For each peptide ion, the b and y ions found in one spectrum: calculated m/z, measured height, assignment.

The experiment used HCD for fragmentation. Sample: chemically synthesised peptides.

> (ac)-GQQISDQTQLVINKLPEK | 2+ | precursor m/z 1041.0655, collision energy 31
147.113 <90> <y1> / 228.098 <599> <b2> / 276.155 <50> <y2> / 356.156 <949> <b3> / 373.208 <999> <y3> / 469.241 <490> <b4> / 486.292 <210> <y4> / 556.273 <110> <b5> /
614.387 <90> <y5> / 671.299 <30> <b6> / 705.919 <50> <y12²⁺> / 728.430 <210> <y6> / 763.433 <20> <y13²⁺> / 799.358 <30> <b7> / 806.949 <70> <y14²⁺> / 841.514 <260> <y7> /
863.491 <40> <y15²⁺> / 900.406 <120> <b8> / 927.520 <30> <y16²⁺> / 940.583 <140> <y8> / 1028.464 <20> <b9> / 1053.667 <110> <y9> / 1141.548 <140> <b10> / 1181.725 <70> <y10> /
1282.773 <90> <y11> / 1410.832 <50> <y12> / 1525.858 <50> <y13> / 1595.839 <20> <b14> / 1612.891 <170> <y14> / 1708.923 <50> <b15> / 1725.974 <40> <y15>

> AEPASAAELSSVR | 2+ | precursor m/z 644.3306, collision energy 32
175.119 <80> <y1> / 201.087 <190> <b2> / 274.187 <20> <y2> / 298.140 <50> <b3> / 361.219 <70> <y3> / 369.177 <30> <b4> / 448.251 <180> <y4> / 456.209 <20> <b5> /
527.246 <80> <b6> / 544.291 <999> <y11²⁺> / 561.336 <230> <y5> / 690.378 <290> <y6> / 761.415 <430> <y7> / 832.452 <260> <y8> / 919.484 <679> <y9> / 990.521 <290> <y10> /
1087.574 <320> <y11>

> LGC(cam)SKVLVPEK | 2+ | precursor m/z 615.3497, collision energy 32
147.113 <270> <y1> / 171.113 <40> <b2> / 276.155 <100> <y2> / 331.143 <80> <b3> / 373.208 <999> <y3> / 418.175 <30> <b4> / 472.277 <100> <y4> / 530.297 <30> <y9²⁺> /
546.270 <50> <b5> / 558.808 <40> <y10²⁺> / 585.361 <50> <y5> / 645.339 <110> <b6> / 684.429 <60> <y6> / 758.423 <90> <b7> / 812.524 <20> <y7> / 857.491 <150> <b8> /
899.556 <30> <y8>

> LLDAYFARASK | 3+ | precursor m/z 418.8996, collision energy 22
227.175 <110> <b2> / 342.202 <10> <b3> / 421.730 <90> <y7²⁺> / 457.248 <120> <y8²⁺> / 514.762 <999> <y9²⁺> / 532.320 <30> <y5> / 571.304 <350> <y10²⁺> / 679.389 <70> <y6> /
842.452 <30> <y7>

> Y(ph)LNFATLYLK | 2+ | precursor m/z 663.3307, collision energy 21
147.113 <210> <y1> / 260.197 <220> <y2> / 357.121 <480> <b2> / 423.260 <320> <y3> / 471.164 <220> <b3> / 485.274 <90> <y8²⁺> / 536.344 <210> <y4> / 541.816 <30> <y9²⁺> /
618.232 <519> <b4> / 637.392 <529> <y5> / 689.269 <230> <b5> / 708.429 <899> <y6> / 790.317 <70> <b6> / 855.497 <669> <y7> / 903.401 <70> <b7> / 969.540 <999> <y8> /
1066.464 <100> <b8> / 1082.625 <30> <y9> / 1179.549 <90> <b9>